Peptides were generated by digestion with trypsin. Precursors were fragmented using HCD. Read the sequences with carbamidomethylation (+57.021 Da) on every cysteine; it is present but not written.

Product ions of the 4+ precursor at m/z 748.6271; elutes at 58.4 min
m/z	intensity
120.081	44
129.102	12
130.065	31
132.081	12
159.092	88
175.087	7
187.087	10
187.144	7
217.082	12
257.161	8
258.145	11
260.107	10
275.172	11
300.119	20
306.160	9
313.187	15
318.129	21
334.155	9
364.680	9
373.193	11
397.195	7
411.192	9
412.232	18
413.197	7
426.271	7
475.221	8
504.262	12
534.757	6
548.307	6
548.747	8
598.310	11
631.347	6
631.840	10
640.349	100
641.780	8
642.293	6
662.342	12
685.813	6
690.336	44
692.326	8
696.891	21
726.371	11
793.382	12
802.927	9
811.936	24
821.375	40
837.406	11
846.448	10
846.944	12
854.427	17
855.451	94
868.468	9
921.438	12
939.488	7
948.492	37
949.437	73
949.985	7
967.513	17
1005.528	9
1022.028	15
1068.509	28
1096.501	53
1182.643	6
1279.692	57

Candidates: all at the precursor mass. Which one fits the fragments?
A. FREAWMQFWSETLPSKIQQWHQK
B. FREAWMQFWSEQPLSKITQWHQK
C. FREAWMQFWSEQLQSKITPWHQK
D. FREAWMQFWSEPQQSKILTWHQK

A, namely FREAWMQFWSETLPSKIQQWHQK. Matched b and y ions by option: 22 for A, 16 for B, 15 for C and 15 for D.

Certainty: very high, 99%
Matched peaks:
mz,ion
640.349,y10++
855.451,y14++
159.092,immonium W
949.437,b7
1279.692,y10
1096.501,b8
690.336,b5
120.081,immonium F
821.375,b6
948.492,y15++
1068.509,a8
811.936,y13++
318.129,int. WM
696.891,y11++
412.232,y3
967.513,y7
854.427,y6
1022.028,y16++
313.187,int. PSK
129.102,y1-H2O
504.262,b4
793.382,a6
846.944,y14-NH3++
921.438,a7
217.082,int. SE
662.342,a5
275.172,y2
837.406,y6-NH3
598.310,y4
258.145,y2-NH3
726.371,y5
846.448,y14-H2O++
260.107,int. MQ
631.840,y10-NH3++
306.160,int. FW-CO
334.155,int. FW
802.927,y13-H2O++
411.192,b6++
475.221,b7++
257.161,y2-H2O
939.488,y15-H2O++
426.271,int. LPSK
1182.643,y9
631.347,y10-H2O++
548.307,y8++